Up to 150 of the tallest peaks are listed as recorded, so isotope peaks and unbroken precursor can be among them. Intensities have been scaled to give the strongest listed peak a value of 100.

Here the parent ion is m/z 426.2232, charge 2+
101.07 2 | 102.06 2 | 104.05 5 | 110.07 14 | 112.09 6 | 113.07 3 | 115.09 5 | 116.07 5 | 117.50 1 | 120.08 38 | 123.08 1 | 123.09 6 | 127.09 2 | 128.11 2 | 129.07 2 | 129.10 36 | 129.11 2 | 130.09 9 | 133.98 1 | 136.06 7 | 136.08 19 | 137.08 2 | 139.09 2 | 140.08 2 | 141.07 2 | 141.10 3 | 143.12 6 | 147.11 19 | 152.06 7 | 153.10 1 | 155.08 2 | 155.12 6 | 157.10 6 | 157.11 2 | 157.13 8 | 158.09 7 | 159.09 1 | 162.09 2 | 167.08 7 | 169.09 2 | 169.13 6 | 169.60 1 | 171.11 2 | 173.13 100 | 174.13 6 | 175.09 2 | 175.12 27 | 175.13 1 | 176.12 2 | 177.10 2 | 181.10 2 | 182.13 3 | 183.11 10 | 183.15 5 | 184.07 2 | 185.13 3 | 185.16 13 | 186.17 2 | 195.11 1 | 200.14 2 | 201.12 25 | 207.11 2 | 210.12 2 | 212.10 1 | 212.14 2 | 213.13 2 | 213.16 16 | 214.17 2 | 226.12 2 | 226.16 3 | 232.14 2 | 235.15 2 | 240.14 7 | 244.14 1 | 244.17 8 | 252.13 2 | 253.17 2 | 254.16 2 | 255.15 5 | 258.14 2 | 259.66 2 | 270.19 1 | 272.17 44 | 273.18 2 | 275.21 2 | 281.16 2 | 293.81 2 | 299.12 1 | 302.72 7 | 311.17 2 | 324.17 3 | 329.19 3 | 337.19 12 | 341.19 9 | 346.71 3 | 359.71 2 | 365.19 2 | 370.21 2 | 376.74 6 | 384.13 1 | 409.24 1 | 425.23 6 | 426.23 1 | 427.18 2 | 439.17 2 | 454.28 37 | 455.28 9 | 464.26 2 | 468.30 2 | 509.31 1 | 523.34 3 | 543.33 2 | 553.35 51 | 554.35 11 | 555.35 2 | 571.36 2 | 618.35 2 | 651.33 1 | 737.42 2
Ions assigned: y1 +R at 175.12, y2 +P at 272.17, y3 +S[+79.9663] at 439.17, y5 +VL at 651.33, b2 +SL at 201.12, y1-H2O at 157.11, y1-NH3 at 158.09, y2-H2O at 254.16, y2-NH3 at 255.15, y3-H3PO4 at 341.19, y4-H3PO4 at 454.28, y5-H3PO4 at 553.35, b2-H2O at 183.11, a2 at 173.13, int LV-CO at 185.16, int LV at 213.16, immonium R-NH3 at 112.09, immonium R at 129.11, a2 13C at 174.13, a2 13C2 at 175.13, y1 13C at 176.12, int LV-CO 13C at 186.17, int LV 13C at 214.17, y2 13C at 273.18, y4-H3PO4 13C at 455.28, y5-H3PO4 13C at 554.35, y5-H3PO4 13C2 at 555.35
Possible identities:
1. SLVLS[+79.9663]PR, very high
Modified residues: phosphorylation on S5; Elemental formula: C34H63N10O13P; Theoretical neutral mass: 850.4314 Da; Mass error: +0.6 ppm; Bonds covered: 4 of 6; Observed mass: 850.432 Da; Residues the ladder does not order: S1-L2, V3-L4

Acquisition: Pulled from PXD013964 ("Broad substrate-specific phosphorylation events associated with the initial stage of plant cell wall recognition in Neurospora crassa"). This one is from Neurospora crassa. The sample: strain: FGSC 2489; genotype: wild type; medium: Vogel's salts, pre-grown on 2% sucrose; treatment: D-xylose; dose: 2 mM; time: 2 minute; extract: IMAC phosphopeptide enrichment. Which instrument? Q Exactive.